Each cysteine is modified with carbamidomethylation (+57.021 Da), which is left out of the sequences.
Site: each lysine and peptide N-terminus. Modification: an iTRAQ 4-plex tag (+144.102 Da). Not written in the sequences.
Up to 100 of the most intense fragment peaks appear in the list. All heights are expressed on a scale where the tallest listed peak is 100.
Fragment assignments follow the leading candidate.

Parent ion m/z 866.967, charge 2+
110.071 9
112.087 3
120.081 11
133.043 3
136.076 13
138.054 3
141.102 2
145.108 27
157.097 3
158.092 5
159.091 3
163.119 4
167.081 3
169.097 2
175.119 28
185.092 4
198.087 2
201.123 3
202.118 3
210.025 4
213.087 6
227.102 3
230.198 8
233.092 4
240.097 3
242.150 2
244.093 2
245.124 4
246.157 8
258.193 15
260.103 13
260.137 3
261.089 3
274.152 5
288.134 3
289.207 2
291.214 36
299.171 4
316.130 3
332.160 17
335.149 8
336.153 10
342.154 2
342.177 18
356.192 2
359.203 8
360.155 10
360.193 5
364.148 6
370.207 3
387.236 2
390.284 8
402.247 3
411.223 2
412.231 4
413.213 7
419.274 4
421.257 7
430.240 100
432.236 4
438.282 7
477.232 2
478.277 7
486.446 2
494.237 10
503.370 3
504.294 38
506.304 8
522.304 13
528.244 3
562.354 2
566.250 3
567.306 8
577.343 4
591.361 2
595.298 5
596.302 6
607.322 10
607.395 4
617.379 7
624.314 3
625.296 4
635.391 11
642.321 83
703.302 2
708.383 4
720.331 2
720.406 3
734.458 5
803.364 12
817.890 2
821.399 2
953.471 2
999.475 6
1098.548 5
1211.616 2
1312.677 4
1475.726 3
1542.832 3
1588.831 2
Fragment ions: y1 (175.119), y3 (359.203), y4 (430.240), y6 (642.321), y9 (999.475), y10 (1098.548), y11 (1211.616), y12 (1312.677), y13 (1475.726), b1 (258.193), b2 (421.257), b3 (522.304), b4 (635.391), b5 (734.458), y1-NH3 (158.092), y2-NH3 (245.124), y3-NH3 (342.177), y4-H2O (412.231), y4-NH3 (413.213), y5-NH3 (528.244), y6-H2O (624.314), y6-NH3 (625.296), b3-H2O (504.294), b4-H2O (617.379), a1 (230.198), a4 (607.395), internal-AP-CO (141.102), internal-PS-CO (157.097), internal-PS-H2O (167.081), internal-AP (169.097), internal-PS (185.092), internal-DP (213.087), R-NH3 immonium (112.087), Y immonium (136.076), cleaved tag (145.108)
Leading candidate: LYTLVLT[+27.9949]DPDAPSR
Reliability: 85%
Formula: C75[13C]3H125N18[15N]O25
Monoisotopic mass: 1731.9165 Da
Explained intensity: 57%
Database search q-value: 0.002
Protein: Phosphatidylethanolamine-binding protein 1 (Pebp1, P70296)
Species: Mus musculus
Precursor neutral mass: 1731.919 Da
Stretches of unproven order: L6-D8, P9-D10, P12-S13

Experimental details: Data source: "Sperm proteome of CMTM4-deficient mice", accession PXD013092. Species sampled: Mus musculus. Experimental condition: material: sperm; itraq mix: Cmtm4 knockout and wild type. The digest was prepared with trypsin. The mass spectrometer was Q Exactive.